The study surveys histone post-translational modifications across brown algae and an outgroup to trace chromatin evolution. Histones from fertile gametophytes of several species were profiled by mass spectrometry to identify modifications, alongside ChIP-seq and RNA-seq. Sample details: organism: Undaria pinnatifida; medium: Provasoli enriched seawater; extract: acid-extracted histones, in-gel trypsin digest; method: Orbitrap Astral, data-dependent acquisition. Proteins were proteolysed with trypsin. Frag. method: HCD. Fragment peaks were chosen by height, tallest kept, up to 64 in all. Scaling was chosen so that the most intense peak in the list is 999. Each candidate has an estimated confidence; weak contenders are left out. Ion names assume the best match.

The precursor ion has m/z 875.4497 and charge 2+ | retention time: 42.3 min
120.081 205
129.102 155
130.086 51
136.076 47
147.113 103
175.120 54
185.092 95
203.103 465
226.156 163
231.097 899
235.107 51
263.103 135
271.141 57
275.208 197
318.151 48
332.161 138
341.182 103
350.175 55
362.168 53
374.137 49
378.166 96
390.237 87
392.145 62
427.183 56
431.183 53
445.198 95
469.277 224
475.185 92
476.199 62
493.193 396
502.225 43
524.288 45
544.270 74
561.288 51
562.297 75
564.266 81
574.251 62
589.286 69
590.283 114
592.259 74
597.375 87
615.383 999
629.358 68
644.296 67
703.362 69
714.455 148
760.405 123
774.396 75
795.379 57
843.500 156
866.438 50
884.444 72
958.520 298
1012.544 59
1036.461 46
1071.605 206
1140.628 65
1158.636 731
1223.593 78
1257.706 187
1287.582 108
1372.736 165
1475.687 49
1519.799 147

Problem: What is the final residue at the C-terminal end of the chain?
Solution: K (lysine).

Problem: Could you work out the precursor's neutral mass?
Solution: 1748.885 Da, which is the difference m/z − 1.00728 multiplied by 2.

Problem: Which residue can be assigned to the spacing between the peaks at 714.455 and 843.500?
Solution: The two peaks differ by 129.045; this matches glutamate (E), residue mass 129.043.

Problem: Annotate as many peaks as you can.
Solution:
m/z 147.113: y1
m/z 275.208: y2
m/z 390.237: y3
m/z 615.383: y5
m/z 714.455: y6
m/z 843.500: y7
m/z 958.520: y8
m/z 1071.605: y9
m/z 1158.636: y10
m/z 1257.706: y11
m/z 629.358: y11^2+
m/z 1372.736: y12
m/z 1519.799: y13
m/z 760.405: y13^2+
m/z 231.097: b2
m/z 378.166: b3
m/z 493.193: b4
m/z 592.259: b5
m/z 1475.687: b13
m/z 129.102: y1-H2O
m/z 130.086: y1-NH3
m/z 597.375: y5-H2O
m/z 1140.628: y10-H2O
m/z 475.185: b4-H2O
m/z 574.251: b5-H2O
m/z 203.103: a2
m/z 350.175: a3
m/z 564.266: a5
m/z 866.438: parent-H2O^2+
m/z 226.156: PK internal
m/z 235.107: FD-CO internal
m/z 263.103: FD internal
m/z 341.182: PKD internal
m/z 362.168: FDV internal
m/z 374.137: EFD-H2O internal
m/z 392.145: EFD internal
m/z 469.277: PKDK internal
m/z 120.081: immonium F

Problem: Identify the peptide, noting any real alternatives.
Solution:
  TEFDVSLDEVPKDKK (prob. 0.99)

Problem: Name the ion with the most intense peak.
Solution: m/z 615.383 = y5; the last 5 residues (PKDKK), charge 1+.

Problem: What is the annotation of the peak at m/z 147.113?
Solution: The peak at m/z 147.113 is y1: the last residue (K), charge 1+.